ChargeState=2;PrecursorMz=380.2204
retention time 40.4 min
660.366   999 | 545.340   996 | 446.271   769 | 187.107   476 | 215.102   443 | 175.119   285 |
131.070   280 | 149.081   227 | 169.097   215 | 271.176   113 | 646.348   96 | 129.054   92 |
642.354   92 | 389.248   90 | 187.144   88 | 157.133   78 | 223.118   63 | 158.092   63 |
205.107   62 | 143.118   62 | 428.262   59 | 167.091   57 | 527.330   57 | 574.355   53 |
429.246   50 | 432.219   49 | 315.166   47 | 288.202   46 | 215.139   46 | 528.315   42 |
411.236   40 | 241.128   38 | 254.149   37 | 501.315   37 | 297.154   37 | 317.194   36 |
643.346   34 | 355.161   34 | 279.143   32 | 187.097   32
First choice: VDVGTIR
Confidence: secure, 99%
Runners-up: n/a
Modified residues: none
Explained intensity: 74%
Bond coverage: 6 of 6
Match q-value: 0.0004
Order not shown by the fragments: none
Annotated peaks:
y6: 660.366
y5: 545.340
y4: 446.271
a2: 187.107
b2: 215.102
y1: 175.119
y2-NH3: 271.176
y6-H2O: 642.354
y3: 389.248
internal TI-CO: 187.144
y1-NH3: 158.092
y4-H2O: 428.262
y5-H2O: 527.330
y4-NH3: 429.246
y2: 288.202
internal TI: 215.139
y5-NH3: 528.315
y6-NH3: 643.346

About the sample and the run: The sample under study is from Marchantia polymorpha. The proteins underwent trypsin digestion. Peptides were fragmented with HCD and the spectra were recorded on Orbitrap Exploris 480.